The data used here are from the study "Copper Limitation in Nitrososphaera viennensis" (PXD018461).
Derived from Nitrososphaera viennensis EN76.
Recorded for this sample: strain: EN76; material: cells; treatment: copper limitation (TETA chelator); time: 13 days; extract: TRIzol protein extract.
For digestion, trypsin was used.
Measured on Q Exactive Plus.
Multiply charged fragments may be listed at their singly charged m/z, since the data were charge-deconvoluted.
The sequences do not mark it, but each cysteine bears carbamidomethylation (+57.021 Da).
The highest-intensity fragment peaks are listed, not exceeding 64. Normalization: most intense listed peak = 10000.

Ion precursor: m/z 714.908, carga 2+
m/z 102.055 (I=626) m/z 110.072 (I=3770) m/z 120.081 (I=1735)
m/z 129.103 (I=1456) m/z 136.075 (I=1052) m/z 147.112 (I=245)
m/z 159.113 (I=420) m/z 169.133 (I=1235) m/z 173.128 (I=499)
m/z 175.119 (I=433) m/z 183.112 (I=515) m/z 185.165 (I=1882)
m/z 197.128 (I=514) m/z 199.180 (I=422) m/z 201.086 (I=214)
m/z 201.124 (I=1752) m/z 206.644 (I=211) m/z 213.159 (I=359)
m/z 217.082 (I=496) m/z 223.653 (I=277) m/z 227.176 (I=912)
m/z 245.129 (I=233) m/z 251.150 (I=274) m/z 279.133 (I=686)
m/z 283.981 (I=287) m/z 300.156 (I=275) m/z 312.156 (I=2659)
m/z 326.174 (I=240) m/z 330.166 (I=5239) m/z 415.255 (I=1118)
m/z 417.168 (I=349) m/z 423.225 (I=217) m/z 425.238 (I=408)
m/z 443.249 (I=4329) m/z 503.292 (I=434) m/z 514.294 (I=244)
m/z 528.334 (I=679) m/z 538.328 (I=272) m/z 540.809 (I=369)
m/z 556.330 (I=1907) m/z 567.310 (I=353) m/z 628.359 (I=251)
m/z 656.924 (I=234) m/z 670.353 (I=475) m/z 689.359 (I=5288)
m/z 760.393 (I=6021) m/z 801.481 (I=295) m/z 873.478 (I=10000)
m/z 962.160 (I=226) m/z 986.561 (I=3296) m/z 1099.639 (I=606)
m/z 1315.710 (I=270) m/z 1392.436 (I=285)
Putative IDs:
1) ISELILAGELQSR: near certain
Matched intensity: 73% | Bond coverage: 9 of 12 | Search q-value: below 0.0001 | Protein: Double-stranded DNA-binding protein (NVIE_015190, A0A060HGN1) | Taxon: Nitrososphaera viennensis | Measured neutral mass: 1427.801 Da | Order not shown by the fragments: G8-E9, L10-S12
Assignments:
m/z 102.055 (I=626)[Imm-E] m/z 110.072 (I=3770)[?] m/z 120.081 (I=1735)[?]
m/z 129.103 (I=1456)[?] m/z 136.075 (I=1052)[?] m/z 147.112 (I=245)[?]
m/z 159.113 (I=420)[?] m/z 169.133 (I=1235)[?] m/z 173.128 (I=499)[a2]
m/z 175.119 (I=433)[y1] m/z 183.112 (I=515)[b2-H2O] m/z 185.165 (I=1882)[?]
m/z 197.128 (I=514)[?] m/z 199.180 (I=422)[int LI-CO] m/z 201.086 (I=214)[?]
m/z 201.124 (I=1752)[b2] m/z 206.644 (I=211)[?] m/z 213.159 (I=359)[?]
m/z 217.082 (I=496)[int SE] m/z 223.653 (I=277)[?] m/z 227.176 (I=912)[int LI]
m/z 245.129 (I=233)[y2-NH3] m/z 251.150 (I=274)[?] m/z 279.133 (I=686)[?]
m/z 283.981 (I=287)[?] m/z 300.156 (I=275)[int GEL] m/z 312.156 (I=2659)[b3-H2O]
m/z 326.174 (I=240)[?] m/z 330.166 (I=5239)[b3] m/z 415.255 (I=1118)[a4]
m/z 417.168 (I=349)[?] m/z 423.225 (I=217)[?] m/z 425.238 (I=408)[b4-H2O]
m/z 443.249 (I=4329)[b4] m/z 503.292 (I=434)[y4] m/z 514.294 (I=244)[?]
m/z 528.334 (I=679)[a5] m/z 538.328 (I=272)[b5-H2O] m/z 540.809 (I=369)[?]
m/z 556.330 (I=1907)[b5] m/z 567.310 (I=353)[?] m/z 628.359 (I=251)[?]
m/z 656.924 (I=234)[?] m/z 670.353 (I=475)[?] m/z 689.359 (I=5288)[y6]
m/z 760.393 (I=6021)[y7] m/z 801.481 (I=295)[?] m/z 873.478 (I=10000)[y8]
m/z 962.160 (I=226)[?] m/z 986.561 (I=3296)[y9] m/z 1099.639 (I=606)[y10]
m/z 1315.710 (I=270)[y12] m/z 1392.436 (I=285)[?]